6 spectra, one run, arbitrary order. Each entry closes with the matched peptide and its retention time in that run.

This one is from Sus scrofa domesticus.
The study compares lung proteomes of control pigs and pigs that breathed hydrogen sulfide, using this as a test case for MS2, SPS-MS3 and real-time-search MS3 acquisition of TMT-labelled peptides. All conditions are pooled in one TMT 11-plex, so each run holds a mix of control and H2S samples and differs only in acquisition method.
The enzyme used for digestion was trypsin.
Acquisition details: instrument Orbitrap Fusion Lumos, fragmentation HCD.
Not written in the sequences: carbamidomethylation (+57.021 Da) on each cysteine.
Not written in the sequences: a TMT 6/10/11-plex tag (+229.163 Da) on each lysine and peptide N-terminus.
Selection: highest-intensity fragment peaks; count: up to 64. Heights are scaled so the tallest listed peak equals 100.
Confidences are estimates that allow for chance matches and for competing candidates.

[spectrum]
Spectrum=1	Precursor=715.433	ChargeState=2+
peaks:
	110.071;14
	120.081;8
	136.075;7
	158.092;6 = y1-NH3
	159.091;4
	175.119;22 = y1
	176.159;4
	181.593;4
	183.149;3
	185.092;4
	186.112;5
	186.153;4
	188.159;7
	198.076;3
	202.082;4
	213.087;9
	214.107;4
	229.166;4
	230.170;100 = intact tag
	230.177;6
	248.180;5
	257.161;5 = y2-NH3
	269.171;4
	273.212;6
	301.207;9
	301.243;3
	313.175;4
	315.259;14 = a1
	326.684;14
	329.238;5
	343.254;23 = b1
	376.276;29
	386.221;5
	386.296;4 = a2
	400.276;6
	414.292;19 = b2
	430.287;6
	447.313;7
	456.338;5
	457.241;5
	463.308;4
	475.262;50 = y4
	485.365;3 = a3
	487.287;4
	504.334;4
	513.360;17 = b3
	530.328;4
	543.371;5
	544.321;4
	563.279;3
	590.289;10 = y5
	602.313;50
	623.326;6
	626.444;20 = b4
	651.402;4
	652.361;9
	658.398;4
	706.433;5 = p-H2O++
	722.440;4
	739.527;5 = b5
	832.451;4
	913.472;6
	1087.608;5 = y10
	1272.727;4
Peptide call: LAVLITN[+0.9840]SNVR
Certainty: very high, 99%
Next best: n/a
Eluted at 123.8 min

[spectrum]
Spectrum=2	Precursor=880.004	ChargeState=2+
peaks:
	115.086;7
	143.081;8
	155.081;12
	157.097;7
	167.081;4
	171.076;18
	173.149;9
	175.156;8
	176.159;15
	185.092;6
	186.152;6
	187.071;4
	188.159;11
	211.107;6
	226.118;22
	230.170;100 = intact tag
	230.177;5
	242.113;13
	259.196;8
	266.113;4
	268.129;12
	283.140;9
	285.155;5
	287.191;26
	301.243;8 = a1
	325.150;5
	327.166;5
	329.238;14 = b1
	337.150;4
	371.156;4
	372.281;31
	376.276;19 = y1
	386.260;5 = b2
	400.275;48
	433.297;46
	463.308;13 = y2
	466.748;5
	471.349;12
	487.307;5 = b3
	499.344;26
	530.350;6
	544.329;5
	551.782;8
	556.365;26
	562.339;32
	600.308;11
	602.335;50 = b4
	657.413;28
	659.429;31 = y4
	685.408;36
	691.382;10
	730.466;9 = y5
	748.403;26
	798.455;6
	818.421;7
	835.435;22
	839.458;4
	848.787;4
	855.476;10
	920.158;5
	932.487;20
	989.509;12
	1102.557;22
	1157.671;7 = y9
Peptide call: VGTDPQTTAPVSK
Certainty: very high, 99%
Next best: n/a
Eluted at 79.1 min

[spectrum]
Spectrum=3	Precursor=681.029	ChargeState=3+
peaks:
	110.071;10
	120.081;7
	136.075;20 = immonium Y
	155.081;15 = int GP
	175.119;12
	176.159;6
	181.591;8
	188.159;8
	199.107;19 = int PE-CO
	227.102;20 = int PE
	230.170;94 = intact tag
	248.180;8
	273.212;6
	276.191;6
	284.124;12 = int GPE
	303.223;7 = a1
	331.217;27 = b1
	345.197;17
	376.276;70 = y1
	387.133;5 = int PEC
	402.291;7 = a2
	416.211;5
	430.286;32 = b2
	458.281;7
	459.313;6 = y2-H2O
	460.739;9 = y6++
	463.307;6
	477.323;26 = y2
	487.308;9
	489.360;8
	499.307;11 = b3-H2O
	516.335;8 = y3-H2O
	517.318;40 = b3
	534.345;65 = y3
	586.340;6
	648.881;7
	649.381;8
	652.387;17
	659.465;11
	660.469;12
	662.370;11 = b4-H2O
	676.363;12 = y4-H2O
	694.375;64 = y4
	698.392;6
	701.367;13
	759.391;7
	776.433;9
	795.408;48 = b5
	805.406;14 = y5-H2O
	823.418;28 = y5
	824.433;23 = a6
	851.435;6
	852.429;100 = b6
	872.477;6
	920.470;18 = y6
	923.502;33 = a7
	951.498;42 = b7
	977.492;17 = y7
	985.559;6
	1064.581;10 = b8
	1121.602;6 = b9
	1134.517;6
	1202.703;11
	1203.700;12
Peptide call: TVSYN[+0.9840]GVLGPECGTK
Certainty: very high, 99%
Next best: n/a
Eluted at 111.7 min

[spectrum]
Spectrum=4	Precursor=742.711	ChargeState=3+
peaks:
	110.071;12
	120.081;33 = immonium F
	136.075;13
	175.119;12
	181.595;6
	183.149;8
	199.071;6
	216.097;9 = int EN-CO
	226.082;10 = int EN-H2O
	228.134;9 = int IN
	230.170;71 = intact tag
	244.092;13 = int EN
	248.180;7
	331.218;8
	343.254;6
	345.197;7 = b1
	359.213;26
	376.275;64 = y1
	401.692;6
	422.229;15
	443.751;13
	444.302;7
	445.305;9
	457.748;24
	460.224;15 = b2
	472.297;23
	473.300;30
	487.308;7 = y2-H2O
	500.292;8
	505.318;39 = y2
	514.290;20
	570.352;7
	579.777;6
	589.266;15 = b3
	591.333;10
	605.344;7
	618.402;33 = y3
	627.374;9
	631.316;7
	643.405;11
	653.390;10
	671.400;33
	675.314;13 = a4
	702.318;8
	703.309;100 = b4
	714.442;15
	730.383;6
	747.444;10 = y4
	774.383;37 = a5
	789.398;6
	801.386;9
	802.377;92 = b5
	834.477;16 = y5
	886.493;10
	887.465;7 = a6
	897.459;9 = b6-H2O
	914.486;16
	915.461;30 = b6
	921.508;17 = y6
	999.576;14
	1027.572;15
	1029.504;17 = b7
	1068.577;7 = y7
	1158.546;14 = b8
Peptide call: DN[+0.9840]ENVINEFSSELEK
Certainty: very high, 99%
Next best: n/a
Eluted at 152.5 min

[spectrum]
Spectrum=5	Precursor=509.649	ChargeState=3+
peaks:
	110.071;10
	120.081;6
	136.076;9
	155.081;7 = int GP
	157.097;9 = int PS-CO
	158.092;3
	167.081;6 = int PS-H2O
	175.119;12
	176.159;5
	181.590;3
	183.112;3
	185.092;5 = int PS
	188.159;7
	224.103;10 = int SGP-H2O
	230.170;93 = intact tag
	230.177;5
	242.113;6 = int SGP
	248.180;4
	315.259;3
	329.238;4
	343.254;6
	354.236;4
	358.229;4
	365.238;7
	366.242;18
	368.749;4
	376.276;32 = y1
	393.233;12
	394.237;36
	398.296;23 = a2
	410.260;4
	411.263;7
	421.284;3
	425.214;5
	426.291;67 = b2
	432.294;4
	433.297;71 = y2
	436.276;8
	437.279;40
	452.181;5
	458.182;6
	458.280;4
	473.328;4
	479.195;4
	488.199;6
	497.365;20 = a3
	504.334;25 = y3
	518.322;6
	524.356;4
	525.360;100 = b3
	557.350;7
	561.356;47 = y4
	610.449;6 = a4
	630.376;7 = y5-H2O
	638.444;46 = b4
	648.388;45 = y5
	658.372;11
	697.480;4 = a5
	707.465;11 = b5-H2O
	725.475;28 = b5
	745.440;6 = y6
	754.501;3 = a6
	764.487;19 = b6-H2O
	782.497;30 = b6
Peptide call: PVVLSGPSGAGK
Certainty: very high, 99%
Next best: n/a
Eluted at 94.3 min

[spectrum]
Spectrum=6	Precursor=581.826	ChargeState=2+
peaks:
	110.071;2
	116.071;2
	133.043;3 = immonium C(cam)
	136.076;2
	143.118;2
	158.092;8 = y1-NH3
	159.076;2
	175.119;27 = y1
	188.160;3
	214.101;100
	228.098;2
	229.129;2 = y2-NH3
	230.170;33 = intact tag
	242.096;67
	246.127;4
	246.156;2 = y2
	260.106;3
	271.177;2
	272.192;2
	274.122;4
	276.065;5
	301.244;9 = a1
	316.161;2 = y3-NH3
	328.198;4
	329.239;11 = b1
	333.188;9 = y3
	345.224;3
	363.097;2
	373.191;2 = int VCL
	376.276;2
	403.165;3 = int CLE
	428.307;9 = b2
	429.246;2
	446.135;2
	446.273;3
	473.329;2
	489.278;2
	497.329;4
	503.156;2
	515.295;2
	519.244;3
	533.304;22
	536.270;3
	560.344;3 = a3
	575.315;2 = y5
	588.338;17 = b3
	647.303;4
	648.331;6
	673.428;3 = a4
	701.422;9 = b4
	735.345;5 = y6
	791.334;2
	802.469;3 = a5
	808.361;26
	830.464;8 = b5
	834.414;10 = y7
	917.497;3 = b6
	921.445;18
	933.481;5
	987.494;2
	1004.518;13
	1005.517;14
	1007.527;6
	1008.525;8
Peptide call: VVCLESAR
Certainty: very high, 99%
Next best: n/a
Eluted at 76.6 min